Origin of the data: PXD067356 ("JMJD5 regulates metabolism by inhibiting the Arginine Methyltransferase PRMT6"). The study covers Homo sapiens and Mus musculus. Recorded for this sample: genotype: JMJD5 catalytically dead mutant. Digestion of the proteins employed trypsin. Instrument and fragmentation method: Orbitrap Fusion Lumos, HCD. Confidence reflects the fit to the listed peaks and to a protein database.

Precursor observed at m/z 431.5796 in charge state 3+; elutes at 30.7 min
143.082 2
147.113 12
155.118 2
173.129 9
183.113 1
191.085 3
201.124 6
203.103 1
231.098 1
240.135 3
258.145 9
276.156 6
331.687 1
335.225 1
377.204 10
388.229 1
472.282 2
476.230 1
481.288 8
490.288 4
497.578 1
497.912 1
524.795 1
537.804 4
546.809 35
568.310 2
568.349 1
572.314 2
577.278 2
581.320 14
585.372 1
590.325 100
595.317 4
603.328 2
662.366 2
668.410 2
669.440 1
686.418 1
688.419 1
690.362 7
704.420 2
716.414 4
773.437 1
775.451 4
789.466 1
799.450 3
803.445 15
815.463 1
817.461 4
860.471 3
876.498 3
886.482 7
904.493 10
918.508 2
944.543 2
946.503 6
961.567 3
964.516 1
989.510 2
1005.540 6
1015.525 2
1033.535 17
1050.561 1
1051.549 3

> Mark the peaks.
147.11 y1+ +K
276.16 y2+ +E
377.20 y3+ +T
490.29 y4+ +L
704.42 y6+ +TL
961.57 y8+ +TR
481.29 y8++
546.81 y9++ +M
590.33 y10++ +S
201.12 b2+ +LS
690.36 b6+
803.45 b7+ +L
258.15 y2-H2O+
472.28 y4-H2O+
944.54 y8-NH3+
537.80 y9-H2O++
581.32 y10-H2O++
183.11 b2-H2O+
173.13 a2+
662.37 a6+
775.45 a7+
203.10 internal TE-CO
231.10 internal TE
476.23 internal SMTR

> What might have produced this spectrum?
- LSMTRTLLTEK 0.99

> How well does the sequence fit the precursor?
The calculated m/z equals 431.5796; accordingly, the error equals 0.0 ppm.